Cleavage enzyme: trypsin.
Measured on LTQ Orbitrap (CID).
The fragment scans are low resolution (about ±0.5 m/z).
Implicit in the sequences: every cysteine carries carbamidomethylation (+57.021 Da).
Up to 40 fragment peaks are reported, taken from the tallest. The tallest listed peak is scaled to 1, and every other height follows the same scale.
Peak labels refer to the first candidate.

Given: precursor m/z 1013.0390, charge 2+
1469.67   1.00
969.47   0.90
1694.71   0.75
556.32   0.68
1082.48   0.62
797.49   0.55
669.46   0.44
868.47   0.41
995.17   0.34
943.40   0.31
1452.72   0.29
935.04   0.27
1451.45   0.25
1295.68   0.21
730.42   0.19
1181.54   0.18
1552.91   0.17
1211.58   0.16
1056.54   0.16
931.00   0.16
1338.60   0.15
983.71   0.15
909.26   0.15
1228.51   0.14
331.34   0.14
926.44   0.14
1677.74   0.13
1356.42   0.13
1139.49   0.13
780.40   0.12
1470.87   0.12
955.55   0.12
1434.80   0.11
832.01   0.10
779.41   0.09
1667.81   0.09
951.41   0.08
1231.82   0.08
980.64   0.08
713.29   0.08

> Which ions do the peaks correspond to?
| m/z | ion |
|---|---|
| 331.34 | y3 +PSK |
| 556.32 | y5 +PQ |
| 669.46 | y6 +L |
| 797.49 | y7 +Q |
| 868.47 | y8 +A |
| 969.47 | y9 +T |
| 1082.48 | y10 +L |
| 1181.54 | y11 +V |
| 1295.68 | y12 +N |
| 1552.91 | y15 +SGL |
| 1667.81 | y16 +D |
| 935.04 | y18^2+ +NS |
| 730.42 | b8 |
| 943.40 | b10 +NV |
| 1056.54 | b11 +L |
| 1228.51 | b13 +TA |
| 1356.42 | b14 +Q |
| 1469.67 | b15 +L |
| 1694.71 | b17 +PQ |
| 779.41 | y7-18 |
| 780.40 | y7-17 |
| 951.41 | y9-18 |
| 713.29 | b8-17 |
| 926.44 | b10-17 |
| 1139.49 | b12-18 |
| 1211.58 | b13-17 |
| 1338.60 | b14-18 |
| 1452.72 | b15-17 |
| 1677.74 | b17-17 |
| 1470.87 | b15 isotope |

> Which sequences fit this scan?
{"GVNSDSGLNVLTAQLPQPSK": "99%"}

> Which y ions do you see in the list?
y3, y5, y6, y7, y8, y9, y10, y11, y12, y15, y16 and y18.